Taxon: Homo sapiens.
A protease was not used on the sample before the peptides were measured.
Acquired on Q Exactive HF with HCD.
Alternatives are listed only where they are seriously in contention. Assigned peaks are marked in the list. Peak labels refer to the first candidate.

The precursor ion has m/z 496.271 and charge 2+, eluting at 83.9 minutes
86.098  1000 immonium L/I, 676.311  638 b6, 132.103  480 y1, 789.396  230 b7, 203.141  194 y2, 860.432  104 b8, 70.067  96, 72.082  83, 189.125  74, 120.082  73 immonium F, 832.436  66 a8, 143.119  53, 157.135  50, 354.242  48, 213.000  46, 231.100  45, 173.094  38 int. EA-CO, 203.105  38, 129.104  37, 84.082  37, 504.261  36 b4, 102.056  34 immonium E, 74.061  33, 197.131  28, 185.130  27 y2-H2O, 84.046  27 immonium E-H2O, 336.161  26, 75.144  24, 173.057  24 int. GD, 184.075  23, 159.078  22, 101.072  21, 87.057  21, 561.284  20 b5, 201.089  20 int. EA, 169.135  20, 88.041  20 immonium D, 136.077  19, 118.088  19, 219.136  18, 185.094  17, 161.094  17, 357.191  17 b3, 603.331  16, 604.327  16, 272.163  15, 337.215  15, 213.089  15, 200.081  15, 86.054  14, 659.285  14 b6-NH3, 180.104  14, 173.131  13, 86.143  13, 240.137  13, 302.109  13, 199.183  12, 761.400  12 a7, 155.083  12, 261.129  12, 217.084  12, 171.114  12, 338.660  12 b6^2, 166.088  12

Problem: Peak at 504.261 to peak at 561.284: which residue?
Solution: For a gap of 57.023, the match is glycine (G), with residue mass 57.021.

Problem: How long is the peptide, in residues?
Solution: 9 amino acid residues.

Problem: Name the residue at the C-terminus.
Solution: Leucine or isoleucine (L/I).

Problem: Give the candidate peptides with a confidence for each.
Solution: REAFGDLAL - 0.99

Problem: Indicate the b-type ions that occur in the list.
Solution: b3, b4, b5, b6, b7 and b8.

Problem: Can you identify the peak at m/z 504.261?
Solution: You are looking at b4 at m/z 504.261, which corresponds to the first 4 residues (REAF), charge 1+.

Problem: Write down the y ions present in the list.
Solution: y1 and y2.

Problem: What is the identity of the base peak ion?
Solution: That peak, m/z 86.098, is immonium L/I: the immonium ion of leucine or isoleucine.